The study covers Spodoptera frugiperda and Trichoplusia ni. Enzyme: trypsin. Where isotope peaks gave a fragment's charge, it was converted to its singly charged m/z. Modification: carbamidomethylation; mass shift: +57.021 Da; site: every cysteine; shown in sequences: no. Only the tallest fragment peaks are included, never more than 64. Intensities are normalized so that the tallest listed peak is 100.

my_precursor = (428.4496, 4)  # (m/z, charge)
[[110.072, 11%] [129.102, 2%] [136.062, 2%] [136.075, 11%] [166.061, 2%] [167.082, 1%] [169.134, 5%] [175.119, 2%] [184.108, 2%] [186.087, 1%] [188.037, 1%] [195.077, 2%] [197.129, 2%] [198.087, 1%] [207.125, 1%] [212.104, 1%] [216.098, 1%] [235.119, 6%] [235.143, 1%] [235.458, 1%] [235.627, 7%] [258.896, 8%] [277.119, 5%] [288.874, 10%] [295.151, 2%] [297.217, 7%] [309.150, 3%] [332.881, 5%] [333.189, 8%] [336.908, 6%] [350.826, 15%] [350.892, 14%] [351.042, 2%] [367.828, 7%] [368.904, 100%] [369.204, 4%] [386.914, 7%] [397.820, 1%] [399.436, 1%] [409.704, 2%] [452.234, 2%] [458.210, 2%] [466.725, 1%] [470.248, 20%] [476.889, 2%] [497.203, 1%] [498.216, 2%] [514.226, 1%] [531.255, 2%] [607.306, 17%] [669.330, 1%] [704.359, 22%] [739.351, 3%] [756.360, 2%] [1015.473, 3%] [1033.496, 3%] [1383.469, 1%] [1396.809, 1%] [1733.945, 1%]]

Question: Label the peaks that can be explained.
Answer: y1 = 175.119, y3 = 333.189, y4 = 470.248, y4^2 = 235.627, y5 = 607.306, y6 = 704.359, y6^3 = 235.458, y7^2 = 409.704, y8^2 = 466.725, y9 = 1033.496, b2 = 212.104, b5 = 531.255, y4-H2O = 452.234, y5-H2O^2 = 295.151, y8-NH3^2 = 458.210, y9-H2O = 1015.473, b2-NH3 = 195.077, b5-NH3 = 514.226, a2 = 184.108, H immonium = 110.072, Y immonium = 136.075

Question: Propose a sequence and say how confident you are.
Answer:
1) NPVYGM[+15.9949]TNNPHHTGR (confidence 99%)